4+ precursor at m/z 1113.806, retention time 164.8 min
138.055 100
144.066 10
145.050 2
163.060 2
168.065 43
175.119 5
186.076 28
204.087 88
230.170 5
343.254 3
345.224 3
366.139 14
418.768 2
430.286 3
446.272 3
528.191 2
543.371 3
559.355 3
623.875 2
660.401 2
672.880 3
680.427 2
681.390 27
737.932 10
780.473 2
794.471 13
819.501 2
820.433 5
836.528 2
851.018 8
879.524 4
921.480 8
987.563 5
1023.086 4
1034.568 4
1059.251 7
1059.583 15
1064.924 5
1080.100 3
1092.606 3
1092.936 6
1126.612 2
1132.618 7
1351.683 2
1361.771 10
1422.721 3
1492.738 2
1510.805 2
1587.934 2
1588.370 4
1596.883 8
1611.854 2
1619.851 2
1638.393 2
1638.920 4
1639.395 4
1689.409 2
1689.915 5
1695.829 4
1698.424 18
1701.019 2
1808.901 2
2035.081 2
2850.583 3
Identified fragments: y1 +R at 175.119, y3 +GL at 345.224, y4 +T at 446.272, y5 +L at 559.355, y6 +T at 660.401, y7 +C(cam) at 820.433, y8 +T at 921.480, y9 +L at 1034.568, y14 at 1492.738, b1 +(tmt)-L at 343.254, b2 +S at 430.286, b3 +L at 543.371, b4 +H at 680.427, b5 +R at 836.528, b5 2+ at 418.768, b9 2+ at 623.875, b10 +D at 1361.771, b10 2+ at 681.390, b11 2+ +L at 737.932, b12 +L at 1587.934, b12 2+ at 794.471, b13 +L at 1701.019, b13 2+ at 851.018, b14 2+ +G at 879.524, b16 2+ +SE at 987.563, b17 2+ +A at 1023.086, b18 2+ +N at 1080.100, b5-NH3 at 819.501, b10-NH3 2+ at 672.880, HexNAc fragment oxonium at 138.055, HexNAc fragment oxonium at 144.066, HexNAc-2H2O oxonium at 168.065, HexNAc-H2O oxonium at 186.076, HexNAc oxonium at 204.087, HexHexNAc oxonium at 366.139, Hex2HexNAc oxonium at 528.191, Y0 3+ at 1064.924, Y1 3+ at 1132.618, Y0 2+ at 1596.883, Y1 2+ at 1698.424, intact tag at 230.170
Potential peptides:
  (tmt)-LSLHRPALEDLLLGSEAN(HexNAc3Hex4)LTC(cam)TLTGLR picked at isotope +2 (0.90)
Chemical formula: C184[13C]4H318N41[15N]O78S; Monoisotopic mass: 4449.2033 Da; Measured neutral mass: 4451.195 Da (M+2 peak); Order not shown by the fragments: P6-E9, S15-E16, G25-L26

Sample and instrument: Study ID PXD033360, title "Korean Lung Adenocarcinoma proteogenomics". Material from Homo sapiens was analysed. Protease: trypsin. Run on Q Exactive, fragmented with HCD.